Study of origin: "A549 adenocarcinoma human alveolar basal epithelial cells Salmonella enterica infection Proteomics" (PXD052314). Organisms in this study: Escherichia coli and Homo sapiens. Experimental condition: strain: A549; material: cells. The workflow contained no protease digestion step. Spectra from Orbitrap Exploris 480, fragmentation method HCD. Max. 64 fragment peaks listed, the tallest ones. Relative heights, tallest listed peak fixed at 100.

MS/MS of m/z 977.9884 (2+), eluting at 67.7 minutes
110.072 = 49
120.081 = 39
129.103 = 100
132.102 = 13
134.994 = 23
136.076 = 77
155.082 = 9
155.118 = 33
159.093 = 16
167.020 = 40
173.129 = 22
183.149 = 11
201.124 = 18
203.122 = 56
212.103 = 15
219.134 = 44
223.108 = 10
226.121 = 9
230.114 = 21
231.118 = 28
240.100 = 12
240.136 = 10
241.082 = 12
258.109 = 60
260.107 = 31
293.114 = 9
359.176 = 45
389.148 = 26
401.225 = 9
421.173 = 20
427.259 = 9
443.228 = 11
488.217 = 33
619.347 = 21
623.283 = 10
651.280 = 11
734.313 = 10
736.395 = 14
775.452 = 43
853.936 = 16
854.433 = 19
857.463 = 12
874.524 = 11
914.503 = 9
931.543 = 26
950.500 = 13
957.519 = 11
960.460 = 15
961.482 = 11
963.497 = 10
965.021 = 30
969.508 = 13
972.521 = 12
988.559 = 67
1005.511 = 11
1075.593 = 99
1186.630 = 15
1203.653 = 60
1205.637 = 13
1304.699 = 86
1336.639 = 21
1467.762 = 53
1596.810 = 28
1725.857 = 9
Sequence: VMQEYTQSGGVRPFGVSL
P(correct): 99%
Mods: none
Molecular formula: C86H135N23O27S
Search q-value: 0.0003
Species: Homo sapiens
Neutral mass: 1953.962 Da
Peak assignments: 1075.593 y(11); 1304.699 y(13); 136.076 immonium Y; 988.559 y(10); 1203.653 y(12); 258.109 internal QE; 203.122 a(2); 1467.762 y(14); 359.176 b(3); 219.134 y(2); 775.452 y(7); 120.081 immonium F; 488.217 b(4); 260.107 internal MQ; 1596.810 y(15); 231.118 b(2); 389.148 internal MQE; 931.543 y(9); 230.114 internal TQ; 619.347 y(6); 1336.639 b(12); 421.173 internal QEY; 854.433 y(16)-NH3^2+; 201.124 y(2)-H2O; 853.936 y(16)-H2O^2+; 1186.630 y(12)-NH3; 212.103 internal TQ-H2O; 132.102 y(1); 240.100 internal QE-H2O; 874.524 y(8); 651.280 b(5); 734.313 b(6)-H2O; 293.114 internal EY; 914.503 y(9)-NH3